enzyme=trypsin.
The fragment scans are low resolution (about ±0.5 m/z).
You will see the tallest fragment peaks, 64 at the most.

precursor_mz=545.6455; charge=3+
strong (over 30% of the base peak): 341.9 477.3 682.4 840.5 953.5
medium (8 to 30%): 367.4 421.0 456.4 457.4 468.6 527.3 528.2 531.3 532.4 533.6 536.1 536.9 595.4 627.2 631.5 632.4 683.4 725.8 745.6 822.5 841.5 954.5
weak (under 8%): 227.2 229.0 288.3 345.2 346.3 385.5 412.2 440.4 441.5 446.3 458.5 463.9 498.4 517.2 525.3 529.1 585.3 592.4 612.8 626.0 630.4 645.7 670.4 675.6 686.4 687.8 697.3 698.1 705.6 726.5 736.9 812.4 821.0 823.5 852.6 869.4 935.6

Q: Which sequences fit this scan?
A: AITVGNNLGLPEPALR
ID confidence: very high

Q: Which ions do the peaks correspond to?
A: [(288.3, "y2"), (456.4, "y4"), (585.3, "y5"), (682.4, "y6"), (341.9, "y6^2"), (852.6, "y8"), (626.0, "y12^2"), (675.6, "y13^2"), (725.8, "y14^2"), (670.4, "b7"), (840.5, "b9"), (421.0, "b9^2"), (953.5, "b10"), (477.3, "b10^2"), (531.3, "y10-18^2"), (367.4, "b4-18"), (822.5, "b9-18"), (935.6, "b10-18"), (528.2, "a6"), (683.4, "y6 iso1"), (841.5, "b9 iso1"), (954.5, "b10 iso1")]

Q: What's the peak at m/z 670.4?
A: m/z 670.4 corresponds to b7, i.e. the first 7 residues (AITVGNN), charge 1+.

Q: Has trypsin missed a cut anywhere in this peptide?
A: No, none.

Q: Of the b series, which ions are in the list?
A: b7, b9 and b10.

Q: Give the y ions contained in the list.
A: y2, y4, y5, y6, y8, y12, y13 and y14.